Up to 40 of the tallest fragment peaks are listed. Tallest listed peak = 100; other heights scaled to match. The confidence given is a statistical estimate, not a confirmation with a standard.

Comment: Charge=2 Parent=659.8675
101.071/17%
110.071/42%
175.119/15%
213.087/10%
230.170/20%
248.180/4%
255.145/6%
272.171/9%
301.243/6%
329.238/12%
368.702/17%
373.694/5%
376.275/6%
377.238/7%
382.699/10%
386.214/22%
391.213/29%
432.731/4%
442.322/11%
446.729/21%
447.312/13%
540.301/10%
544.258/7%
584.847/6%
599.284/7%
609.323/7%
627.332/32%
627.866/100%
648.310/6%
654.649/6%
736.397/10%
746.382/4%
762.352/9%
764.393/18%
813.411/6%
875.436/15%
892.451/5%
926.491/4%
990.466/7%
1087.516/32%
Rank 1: [+229.1629]-VLPLSEM[+15.9949]ER, 0.90
Modified residues: a TMT 6/10/11-plex tag on the N-terminus and oxidation on M7; Chemical formula: C54[13C]4H100N13[15N]O18S; Theoretical neutral mass: 1317.7165 Da; Precursor error: +3.0 ppm; Matched intensity: 32%; Neutral mass: 1317.720 Da; Order not shown by the fragments: P3-E8
Fragment ions: 175.119 is y1; 230.170 is intact tag; 301.243 is a1; 329.238 is b1; 442.322 is b2; 627.866 is parent-CH4SO++; 762.352 is y6-H2O; 813.411 is y7-CH4SO; 926.491 is y8-CH4SO
Likely interfering peptide: [+229.1629]-FYSHQPDLNFDNPR (3+), giving 272.171 is y2; 386.214 is y3; 540.301 is b2; 627.332 is b3; 648.310 is y5; 764.393 is b4; 875.436 is y7; 892.451 is b5; 990.466 is y8; 1087.516 is y9

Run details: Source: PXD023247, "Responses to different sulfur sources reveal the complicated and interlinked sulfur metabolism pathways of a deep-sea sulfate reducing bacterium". The biological material was derived from Oceanidesulfovibrio marinus. Sample conditions: run type: fraction series; strain: CS1; material: cells. Cleavage enzyme: trypsin. The peptide ions were fragmented by HCD; the mass spectrometer was Q Exactive Plus.